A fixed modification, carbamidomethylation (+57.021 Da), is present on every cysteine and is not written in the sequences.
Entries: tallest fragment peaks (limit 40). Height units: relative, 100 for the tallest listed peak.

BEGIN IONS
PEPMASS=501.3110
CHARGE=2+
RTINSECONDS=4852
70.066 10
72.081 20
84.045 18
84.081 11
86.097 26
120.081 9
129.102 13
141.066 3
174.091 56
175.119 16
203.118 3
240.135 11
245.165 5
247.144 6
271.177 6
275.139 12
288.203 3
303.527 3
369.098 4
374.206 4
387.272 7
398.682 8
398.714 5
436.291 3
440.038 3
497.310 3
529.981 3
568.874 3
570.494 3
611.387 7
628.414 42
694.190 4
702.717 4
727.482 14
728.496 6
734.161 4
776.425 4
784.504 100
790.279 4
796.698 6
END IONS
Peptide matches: {"LIM[+15.9949]LQVLR": "98%"}
Modifications: oxidation on M3 | Molecular formula: C45H84N12O11S | Bonds covered: 4 of 7 | Precursor neutral mass: 1000.607 Da
Ion assignments:
ion	m/z
imm(V)	72.081
imm(Q-NH3)	84.045
imm(L/I)	86.097
y(1)	175.119
y(2)-NH3	271.177
y(2)	288.203
y(3)	387.272
y(5)-NH3	611.387
y(5)	628.414

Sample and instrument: The sample originates from Schistosoma mansoni. Sample details: material: esophageal fragment; time: adult, 45 days after mouse infection. The enzyme used for digestion was trypsin.